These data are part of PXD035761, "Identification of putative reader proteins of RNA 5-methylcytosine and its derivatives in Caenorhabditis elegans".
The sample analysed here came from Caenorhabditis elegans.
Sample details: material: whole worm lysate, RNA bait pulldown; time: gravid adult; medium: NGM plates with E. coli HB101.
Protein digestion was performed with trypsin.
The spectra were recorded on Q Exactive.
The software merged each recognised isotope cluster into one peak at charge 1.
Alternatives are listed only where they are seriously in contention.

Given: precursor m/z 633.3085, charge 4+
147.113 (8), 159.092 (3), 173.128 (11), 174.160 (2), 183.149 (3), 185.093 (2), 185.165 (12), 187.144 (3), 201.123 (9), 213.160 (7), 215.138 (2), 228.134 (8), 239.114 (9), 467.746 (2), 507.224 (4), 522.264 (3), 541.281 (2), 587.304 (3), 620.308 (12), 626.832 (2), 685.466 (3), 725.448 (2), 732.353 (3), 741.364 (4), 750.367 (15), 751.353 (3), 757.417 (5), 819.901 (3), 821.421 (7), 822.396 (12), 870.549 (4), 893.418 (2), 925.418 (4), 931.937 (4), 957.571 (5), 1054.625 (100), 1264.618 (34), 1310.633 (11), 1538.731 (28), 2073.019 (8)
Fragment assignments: 1264.618 = y(13), 1538.731 = b(15), 822.396 = y(7), 620.308 = y(5), 201.123 = a(2), 228.134 = internal AGV, 147.113 = y(1), 741.364 = b(14)^2+, 507.224 = y(4), 751.353 = y(6), 732.353 = b(14)-18^2+, 893.418 = y(8)
Assignment: DIPIHVHTHDTSGAGVAAMLEC(+57.02)AK - 90%
Monoisotopic mass: 2529.2104 Da
Cleavages seen: 9 of 23
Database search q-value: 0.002
Protein match: Pyruvate carboxylase 1 (pyc-1, O17732)